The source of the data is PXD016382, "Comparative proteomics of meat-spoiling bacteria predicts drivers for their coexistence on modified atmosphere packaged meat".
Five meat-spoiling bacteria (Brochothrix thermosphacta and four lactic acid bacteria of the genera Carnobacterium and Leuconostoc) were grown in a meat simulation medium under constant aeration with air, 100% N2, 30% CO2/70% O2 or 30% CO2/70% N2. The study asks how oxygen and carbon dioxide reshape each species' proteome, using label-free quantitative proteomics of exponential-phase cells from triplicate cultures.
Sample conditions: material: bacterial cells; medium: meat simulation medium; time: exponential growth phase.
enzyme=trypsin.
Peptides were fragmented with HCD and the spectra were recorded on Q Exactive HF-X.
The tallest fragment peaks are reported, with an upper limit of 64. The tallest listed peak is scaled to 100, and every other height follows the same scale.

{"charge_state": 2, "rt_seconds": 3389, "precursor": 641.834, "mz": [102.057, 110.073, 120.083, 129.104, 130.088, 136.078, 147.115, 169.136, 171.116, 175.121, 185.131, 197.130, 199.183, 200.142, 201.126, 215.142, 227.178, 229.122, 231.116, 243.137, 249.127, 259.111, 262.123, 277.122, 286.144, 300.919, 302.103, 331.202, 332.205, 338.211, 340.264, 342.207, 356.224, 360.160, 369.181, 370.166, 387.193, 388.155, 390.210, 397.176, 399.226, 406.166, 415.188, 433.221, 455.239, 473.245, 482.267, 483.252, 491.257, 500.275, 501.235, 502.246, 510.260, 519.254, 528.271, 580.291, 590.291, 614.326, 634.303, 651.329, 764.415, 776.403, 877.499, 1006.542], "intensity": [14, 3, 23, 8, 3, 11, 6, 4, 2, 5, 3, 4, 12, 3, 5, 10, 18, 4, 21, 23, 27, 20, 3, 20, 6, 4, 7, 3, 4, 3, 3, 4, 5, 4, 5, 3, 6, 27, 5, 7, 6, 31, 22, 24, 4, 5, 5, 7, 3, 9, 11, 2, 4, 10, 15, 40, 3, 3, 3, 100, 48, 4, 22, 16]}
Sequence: EFELIAFGNSR (confident)
Mods: none; Theoretical neutral mass: 1281.6354 Da; Intensity explained: 69%; Bond coverage: 7 of 10; From protein: Z1 domain-containing protein (MX635_10170, A0AAW8RBB1)
Fragment annotation: 651.329: y(6), 764.415: y(7), 580.291: y(5), 406.166: b(3), 388.155: b(3)-H2O, 249.127: a(2), 433.221: y(4), 120.083: Imm-F, 243.137: internal EL, 877.499: y(8), 277.122: b(2), 259.111: b(2)-H2O, 227.178: internal LI, 1006.542: y(9), 102.057: a(1), 199.183: internal LI-CO, 519.254: b(4), 215.142: internal EL-CO, 175.121: y(1), 356.224: internal ELI, 390.210: internal FEL, 614.326: b(5)-H2O, 185.131: internal IA, 491.257: a(4), 634.303: y(6)-NH3, 338.211: internal ELI-H2O